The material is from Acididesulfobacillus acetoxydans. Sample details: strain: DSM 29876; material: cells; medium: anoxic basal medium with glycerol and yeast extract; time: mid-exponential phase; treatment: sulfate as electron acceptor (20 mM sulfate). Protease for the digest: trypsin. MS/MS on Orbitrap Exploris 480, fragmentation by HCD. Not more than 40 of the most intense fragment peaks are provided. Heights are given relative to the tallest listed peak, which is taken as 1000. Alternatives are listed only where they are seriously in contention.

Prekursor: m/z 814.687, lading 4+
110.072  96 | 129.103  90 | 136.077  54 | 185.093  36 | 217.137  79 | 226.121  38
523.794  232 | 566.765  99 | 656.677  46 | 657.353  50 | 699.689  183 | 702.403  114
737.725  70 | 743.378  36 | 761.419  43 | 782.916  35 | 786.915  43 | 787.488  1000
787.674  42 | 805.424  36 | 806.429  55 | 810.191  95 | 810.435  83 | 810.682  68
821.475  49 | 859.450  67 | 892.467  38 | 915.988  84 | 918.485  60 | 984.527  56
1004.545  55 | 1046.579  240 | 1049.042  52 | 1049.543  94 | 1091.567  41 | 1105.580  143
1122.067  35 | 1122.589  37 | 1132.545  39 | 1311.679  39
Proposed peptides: {"MLSSLDKQMLERVADLHEIPQGAYNIRK": 0.90}
Calculated mass: 3254.6904 Da
Share of listed intensity explained: 51%
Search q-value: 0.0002
Organism: Acididesulfobacillus acetoxydans
Precursor neutral mass: 3254.719 Da
Residues whose order the peaks leave open: M1-L2, S3-D15, P20-Q21, G22-K28
Fragment ions: [(821.475, "y7"), (1046.579, "y9"), (523.794, "y9^2+"), (1004.545, "y26^3+"), (859.450, "b15^2+"), (915.988, "b16^2+"), (984.527, "b17^2+"), (656.677, "b17^3+"), (1049.042, "b18^2+"), (699.689, "b18^3+"), (1105.580, "b19^2+"), (129.103, "y1-H2O"), (761.419, "y13-NH3^2+"), (217.137, "a2"), (810.191, "precursor-H2O^4+"), (810.435, "precursor-NH3^4+"), (226.121, "int. PQ"), (110.072, "H immonium"), (136.077, "Y immonium"), (810.682, "precursor-NH3^4+ isotope"), (1049.543, "b18^2+ isotope")]